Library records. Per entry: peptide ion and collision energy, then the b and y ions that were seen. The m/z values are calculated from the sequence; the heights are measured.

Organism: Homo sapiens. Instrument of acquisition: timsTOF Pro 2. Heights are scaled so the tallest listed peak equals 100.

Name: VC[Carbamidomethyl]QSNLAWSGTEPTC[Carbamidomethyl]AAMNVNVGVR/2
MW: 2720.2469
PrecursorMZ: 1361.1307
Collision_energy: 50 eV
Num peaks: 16
331.2088 18 y3
430.2773 84 y4
544.3202 100 y5
643.3886 20 y6
757.4315 49 y7
773.3610 91 b7
888.4720 60 y8
959.4404 22 b8
959.5091 20 y9
1030.5463 18 y10
1046.4724 40 b9
1204.5415 20 b11
1333.5841 51 b12
1388.6774 85 y13
1430.6368 27 b13
1618.7676 42 y15

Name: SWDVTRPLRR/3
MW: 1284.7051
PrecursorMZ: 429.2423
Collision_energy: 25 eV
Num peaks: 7
274.1186 18 b2
389.1456 24 b3
399.7565 46 y6(2+)
449.2907 45 y7(2+)
506.8042 100 y8(2+)
541.3569 27 y4
599.8438 7 y9(2+)

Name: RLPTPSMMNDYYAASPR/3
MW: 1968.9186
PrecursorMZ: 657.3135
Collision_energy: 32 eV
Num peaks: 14
359.2037 67 y3
430.2408 13 y4
457.7330 11 b8(2+)
468.2929 100 b4
501.2780 66 y5
652.3777 65 b6
664.3413 74 y6
783.4182 36 b7
827.4046 11 y7
942.4316 46 y8
1056.4745 46 y9
1143.5286 11 b10
1187.5150 15 y10
1306.5918 43 b11

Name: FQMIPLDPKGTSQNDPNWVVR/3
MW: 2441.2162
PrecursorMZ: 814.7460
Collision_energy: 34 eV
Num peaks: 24
276.1343 84 b2
373.2558 23 y3
385.7190 31 y6(2+)
407.1747 68 b3
520.2588 63 b4
564.2833 29 y9(2+)
617.3116 11 b5
673.3780 6 y5
770.4308 45 y6
799.4077 38 y14(2+)
836.9036 11 b15(2+)
845.4226 15 b7
885.4577 18 y7
942.4753 11 b8
961.9896 100 y17(2+)
999.5007 5 y8
1018.5316 11 y18(2+)
1084.0519 20 y19(2+)
1085.0253 21 b19(2+)
1214.5913 14 y10
1315.6389 5 y11
1315.6715 7 b12
1372.6604 5 y12
1597.8081 6 y14

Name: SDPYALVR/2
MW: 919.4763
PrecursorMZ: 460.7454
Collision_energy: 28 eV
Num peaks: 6
274.1874 13 y2
387.2714 29 y3
458.3085 100 y4
621.3719 99 y5
647.3035 26 b6
718.4246 79 y6

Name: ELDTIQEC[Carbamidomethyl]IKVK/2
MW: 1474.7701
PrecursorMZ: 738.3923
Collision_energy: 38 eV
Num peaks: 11
459.2086 93 b4
487.3603 40 y4
776.4335 40 y6
829.3938 46 b7
904.4921 44 y7
989.4244 82 b8
1017.5761 65 y8
1102.5085 49 b9
1118.6238 51 y9
1233.6508 100 y10
1346.7349 18 y11

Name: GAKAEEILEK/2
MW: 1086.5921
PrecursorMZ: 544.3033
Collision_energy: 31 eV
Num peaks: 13
257.1608 35 b3
328.1979 16 b4
389.2395 48 y3
457.2405 35 b5
502.3235 100 y4
586.2831 7 b6
631.3661 31 y5
699.3672 62 b7
760.4087 19 y6
812.4512 25 b8
831.4458 28 y7
941.4938 7 b9
959.5408 20 y8

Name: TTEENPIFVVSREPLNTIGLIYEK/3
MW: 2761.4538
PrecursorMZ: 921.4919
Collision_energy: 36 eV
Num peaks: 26
332.1452 39 b3
439.2187 26 y3
461.1878 44 b4
575.2308 58 b5
630.8635 29 y11(2+)
665.3868 31 y5
672.2835 29 b6
687.3566 19 b12(2+)
722.4083 17 y6
751.8779 61 b13(2+)
773.4354 33 y13(2+)
785.3676 43 b7
816.9514 34 y14(2+)
835.4924 38 y7
866.4856 100 y15(2+)
916.0198 40 y16(2+)
932.4360 17 b8
989.5540 56 y17(2+)
1046.0961 8 y18(2+)
1050.5830 9 y9
1094.6224 67 y19(2+)
1130.5729 44 b10
1151.6439 19 y20(2+)
1216.1652 22 y21(2+)
1260.7198 9 y11
1280.6865 45 y22(2+)

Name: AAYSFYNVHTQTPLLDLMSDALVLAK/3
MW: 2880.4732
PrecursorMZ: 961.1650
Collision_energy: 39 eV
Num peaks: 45
306.1448 53 b3
331.2340 47 y3
393.1768 46 b4
430.3024 30 y4
540.2453 38 b5
543.3865 23 y5
577.7669 53 b10(2+)
588.3207 43 y11(2+)
614.4236 11 y6
641.7962 29 b11(2+)
692.3200 13 b12(2+)
703.3086 24 b6
729.4505 53 y7
740.8464 21 b13(2+)
749.9311 100 y14(2+)
797.3884 57 b14(2+)
800.4550 12 y15(2+)
816.4825 94 y8
817.3515 46 b7
853.9305 27 b15(2+)
911.4440 55 b16(2+)
915.0081 36 y17(2+)
916.4199 22 b8
947.5230 70 y9
967.9860 73 b17(2+)
983.5375 41 y18(2+)
1033.0718 64 y19(2+)
1033.5062 16 b18(2+)
1053.4789 22 b9
1060.6071 26 y10
1077.0222 43 b19(2+)
1090.0931 47 y20(2+)
1134.5358 60 b20(2+)
1171.6249 30 y21(2+)
1175.6340 24 y11
1226.5963 36 b22(2+)
1245.1591 23 y22(2+)
1282.5851 52 b11
1288.6750 36 y23(2+)
1288.7181 24 y12
1370.2068 12 y24(2+)
1383.6328 51 b12
1498.8550 48 y14
1593.7697 27 b14
1599.9026 11 y15

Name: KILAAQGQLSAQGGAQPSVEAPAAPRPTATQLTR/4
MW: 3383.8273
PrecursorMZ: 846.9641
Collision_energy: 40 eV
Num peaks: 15
625.4032 64 b6
633.8619 100 b13(2+)
641.8649 77 y12(2+)
682.4246 79 b7
690.3913 74 y13(2+)
725.9099 31 y14(2+)
810.4832 35 b8
883.4814 58 y17(2+)
932.0078 12 y18(2+)
996.0370 74 y19(2+)
1060.0664 52 y21(2+)
1088.5771 12 y22(2+)
1152.6063 46 y23(2+)
1209.6949 15 b12
1323.7379 26 b14